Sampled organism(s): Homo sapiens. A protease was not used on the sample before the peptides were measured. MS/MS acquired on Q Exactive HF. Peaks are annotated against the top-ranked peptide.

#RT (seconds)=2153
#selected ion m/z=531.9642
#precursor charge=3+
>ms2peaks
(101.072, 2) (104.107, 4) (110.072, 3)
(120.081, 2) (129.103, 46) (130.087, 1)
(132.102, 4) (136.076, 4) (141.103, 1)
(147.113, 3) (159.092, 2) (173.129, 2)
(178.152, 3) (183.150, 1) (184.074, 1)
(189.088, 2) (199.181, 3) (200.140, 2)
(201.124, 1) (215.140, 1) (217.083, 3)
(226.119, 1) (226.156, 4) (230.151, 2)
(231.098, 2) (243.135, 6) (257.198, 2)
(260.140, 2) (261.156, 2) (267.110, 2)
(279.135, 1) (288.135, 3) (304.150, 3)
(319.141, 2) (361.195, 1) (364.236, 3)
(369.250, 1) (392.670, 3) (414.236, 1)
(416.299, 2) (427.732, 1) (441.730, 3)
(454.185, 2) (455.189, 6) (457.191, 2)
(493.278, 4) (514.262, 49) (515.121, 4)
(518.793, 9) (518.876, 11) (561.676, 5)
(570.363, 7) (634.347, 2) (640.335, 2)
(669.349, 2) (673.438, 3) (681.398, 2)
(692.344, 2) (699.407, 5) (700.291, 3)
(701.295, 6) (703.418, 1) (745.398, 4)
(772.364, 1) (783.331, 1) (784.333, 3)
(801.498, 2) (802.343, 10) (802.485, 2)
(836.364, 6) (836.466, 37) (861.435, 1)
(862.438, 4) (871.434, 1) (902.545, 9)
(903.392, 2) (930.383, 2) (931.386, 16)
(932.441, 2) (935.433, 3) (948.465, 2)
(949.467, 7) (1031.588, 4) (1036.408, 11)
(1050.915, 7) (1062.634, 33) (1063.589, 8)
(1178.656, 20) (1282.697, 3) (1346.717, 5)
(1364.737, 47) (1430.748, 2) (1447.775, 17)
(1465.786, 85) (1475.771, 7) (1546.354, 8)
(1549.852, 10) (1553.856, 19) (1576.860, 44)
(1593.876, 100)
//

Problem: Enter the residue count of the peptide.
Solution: Peptide length = 12 residues.

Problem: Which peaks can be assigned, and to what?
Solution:
147.113,y1 +K
416.299,y3 +RL
673.438,y5 +EK
801.498,y6 +Q
902.545,y7 +T
1031.588,y8 +E
1178.656,y9 +F
1364.737,y10 +W
1465.786,y11 +T
230.151,b2 +KT
692.344,b5 +WFE
1447.775,b11
129.103,y1-H2O
130.087,y1-NH3
200.140,y3-NH3++
1346.717,y10-H2O
1430.748,b11-NH3
1593.876,precursor
101.072,Q immonium
120.081,F immonium
159.092,W immonium

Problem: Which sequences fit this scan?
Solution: {"KTWFETQEKRLK": 0.99}